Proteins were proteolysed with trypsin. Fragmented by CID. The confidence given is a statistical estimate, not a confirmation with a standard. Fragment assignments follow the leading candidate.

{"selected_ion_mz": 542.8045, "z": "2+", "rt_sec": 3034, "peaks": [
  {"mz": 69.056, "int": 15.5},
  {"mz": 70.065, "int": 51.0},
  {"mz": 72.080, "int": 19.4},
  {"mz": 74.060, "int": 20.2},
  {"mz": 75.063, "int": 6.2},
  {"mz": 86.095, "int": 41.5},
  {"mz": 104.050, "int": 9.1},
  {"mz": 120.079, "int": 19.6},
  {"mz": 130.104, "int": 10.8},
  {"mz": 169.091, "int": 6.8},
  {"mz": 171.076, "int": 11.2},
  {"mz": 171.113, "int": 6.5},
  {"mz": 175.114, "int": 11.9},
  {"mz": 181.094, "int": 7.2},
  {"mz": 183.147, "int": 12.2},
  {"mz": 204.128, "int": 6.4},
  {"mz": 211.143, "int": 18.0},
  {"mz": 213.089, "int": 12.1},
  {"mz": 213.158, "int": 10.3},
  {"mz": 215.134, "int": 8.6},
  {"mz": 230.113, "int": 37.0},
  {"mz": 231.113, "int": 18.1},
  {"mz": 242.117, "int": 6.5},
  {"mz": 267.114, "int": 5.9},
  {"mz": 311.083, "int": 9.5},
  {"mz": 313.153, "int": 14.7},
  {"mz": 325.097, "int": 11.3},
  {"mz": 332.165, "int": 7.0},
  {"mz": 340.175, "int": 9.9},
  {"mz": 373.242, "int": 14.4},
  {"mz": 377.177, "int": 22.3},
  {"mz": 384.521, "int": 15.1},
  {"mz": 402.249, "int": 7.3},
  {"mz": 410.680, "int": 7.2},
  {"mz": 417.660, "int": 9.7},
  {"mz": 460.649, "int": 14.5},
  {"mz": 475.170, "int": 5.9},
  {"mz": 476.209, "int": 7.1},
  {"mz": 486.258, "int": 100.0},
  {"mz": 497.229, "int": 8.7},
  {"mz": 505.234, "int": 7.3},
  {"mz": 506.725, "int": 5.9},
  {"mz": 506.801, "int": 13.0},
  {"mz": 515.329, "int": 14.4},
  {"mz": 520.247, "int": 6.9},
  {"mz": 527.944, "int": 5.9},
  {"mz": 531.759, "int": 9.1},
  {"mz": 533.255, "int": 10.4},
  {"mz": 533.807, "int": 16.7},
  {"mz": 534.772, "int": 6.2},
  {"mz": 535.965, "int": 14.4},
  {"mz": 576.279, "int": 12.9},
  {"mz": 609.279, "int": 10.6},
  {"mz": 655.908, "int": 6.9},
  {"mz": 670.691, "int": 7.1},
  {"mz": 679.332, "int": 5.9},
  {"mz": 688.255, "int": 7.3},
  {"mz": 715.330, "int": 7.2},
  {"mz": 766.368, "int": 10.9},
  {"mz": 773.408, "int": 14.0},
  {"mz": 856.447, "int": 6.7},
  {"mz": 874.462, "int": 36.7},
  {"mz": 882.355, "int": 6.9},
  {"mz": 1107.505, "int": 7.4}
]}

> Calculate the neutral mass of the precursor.
Computed: 1083.594 Da. Method: (m/z − 1.00728) × 2.

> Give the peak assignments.
* 402.249 = y4
* 515.329 = y5
* 773.408 = y7
* 874.462 = y8
* 486.258 = y9(2+)
* 211.143 = b2
* 856.447 = y8-H2O
* 183.147 = a2
* 533.807 = p-H2O(2+)
* 70.065 = Imm-P
* 74.060 = Imm-T
* 86.095 = Imm-L/I

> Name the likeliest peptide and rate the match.
* IPTEELGLGR (0.99)

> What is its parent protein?
DUF2110 family protein (HFX_1188, I3R3U1), residues 102 to 111.

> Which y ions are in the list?
y4, y5, y7, y8 and y9.

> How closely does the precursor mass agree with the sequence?
Using the theoretical m/z of 542.8035, one obtains an error of +1.9 ppm.

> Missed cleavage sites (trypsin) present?
No missed cleavages.